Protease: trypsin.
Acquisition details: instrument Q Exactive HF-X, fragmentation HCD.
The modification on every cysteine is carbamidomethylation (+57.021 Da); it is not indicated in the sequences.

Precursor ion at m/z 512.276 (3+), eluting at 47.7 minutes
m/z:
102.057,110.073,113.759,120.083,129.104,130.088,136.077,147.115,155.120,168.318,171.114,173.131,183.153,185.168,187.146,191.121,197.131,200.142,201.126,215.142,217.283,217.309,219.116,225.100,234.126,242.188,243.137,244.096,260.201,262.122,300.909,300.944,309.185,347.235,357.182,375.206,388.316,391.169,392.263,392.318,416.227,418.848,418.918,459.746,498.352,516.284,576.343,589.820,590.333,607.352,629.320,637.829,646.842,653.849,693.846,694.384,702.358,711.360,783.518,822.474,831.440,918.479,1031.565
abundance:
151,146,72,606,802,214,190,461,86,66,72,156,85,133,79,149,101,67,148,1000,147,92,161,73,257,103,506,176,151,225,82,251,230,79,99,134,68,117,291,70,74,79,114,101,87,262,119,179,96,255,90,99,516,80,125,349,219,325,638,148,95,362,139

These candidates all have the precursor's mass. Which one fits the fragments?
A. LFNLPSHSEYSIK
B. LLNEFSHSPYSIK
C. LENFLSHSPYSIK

LENFLSHSPYSIK, choice C. Matching the b and y ions to the spectrum gives 6 for A, 10 for B and 16 for C.

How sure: confident, 99%
Explained peaks:
- 102.06: Imm-E
- 110.07: Imm-H
- 120.08: Imm-F
- 129.10: y(1)-H2O
- 130.09: y(1)-NH3
- 136.08: Imm-Y
- 147.12: y(1)
- 173.13: internal LS-CO
- 201.13: internal LS
- 215.14: a(2)
- 225.10: internal SH
- 234.13: internal NF-CO
- 242.19: y(2)-H2O
- 243.14: b(2)
- 244.10: internal EN
- 260.20: y(2)
- 262.12: internal NF
- 347.24: y(3)
- 357.18: b(3)
- 375.21: internal NFL
- 416.23: y(7)^2
- 459.75: y(8)^2
- 516.28: y(9)^2
- 589.82: y(10)^2
- 590.33: y(5)-NH3
- 607.35: y(5)
- 637.83: y(11)-H2O^2
- 646.84: y(11)^2
- 694.38: y(6)
- 702.36: y(12)-H2O^2
- 711.36: y(12)^2
- 831.44: y(7)
- 918.48: y(8)
- 1031.57: y(9)